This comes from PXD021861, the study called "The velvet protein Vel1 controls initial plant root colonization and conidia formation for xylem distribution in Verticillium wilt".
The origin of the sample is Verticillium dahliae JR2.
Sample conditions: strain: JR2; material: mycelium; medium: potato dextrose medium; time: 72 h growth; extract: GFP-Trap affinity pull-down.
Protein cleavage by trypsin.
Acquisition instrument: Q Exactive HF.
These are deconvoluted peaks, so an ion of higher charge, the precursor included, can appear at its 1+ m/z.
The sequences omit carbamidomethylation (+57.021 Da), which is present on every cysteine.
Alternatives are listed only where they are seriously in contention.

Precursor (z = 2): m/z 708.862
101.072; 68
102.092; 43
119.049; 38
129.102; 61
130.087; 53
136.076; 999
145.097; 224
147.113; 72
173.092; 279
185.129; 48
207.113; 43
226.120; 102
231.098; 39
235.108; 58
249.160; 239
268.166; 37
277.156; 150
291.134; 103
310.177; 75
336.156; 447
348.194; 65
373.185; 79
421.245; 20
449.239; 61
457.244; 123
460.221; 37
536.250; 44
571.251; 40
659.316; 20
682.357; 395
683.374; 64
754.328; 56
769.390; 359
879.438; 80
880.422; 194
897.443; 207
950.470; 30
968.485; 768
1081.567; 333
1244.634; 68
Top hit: TAYLAQSPQFYK
Confidence: firm, 99%
Also possible: none close
Mods: none
Formula: C67H97N15O19
Theoretical neutral mass: 1415.7085 Da
Intensity explained: 93%
Bonds covered: 9 of 11
Organism: Verticillium dahliae
Precursor neutral mass: 1415.709 Da
Annotated peaks: immonium Q at 101.072, y1-H2O+ at 129.102, y1-NH3+ at 130.087, immonium Y at 136.076, a2+ at 145.097, y1+ at 147.113, b2+ at 173.092, internal-LA at 185.129, internal-AY-CO at 207.113, internal-PQ at 226.120, internal-AY at 235.108, internal-YL-CO at 249.160, internal-YL at 277.156, y2+ at 310.177, b3+ at 336.156, internal-AYL at 348.194, internal-PQF at 373.185, a4+ at 421.245, b4+ at 449.239, y3+ at 457.244, internal-SPQF at 460.221, internal-PQFY at 536.250, y5+ at 682.357, y6+ at 769.390, y7-H2O+ at 879.438, y7-NH3+ at 880.422, y7+ at 897.443, y8-H2O+ at 950.470, y8+ at 968.485, y9+ at 1081.567, y10+ at 1244.634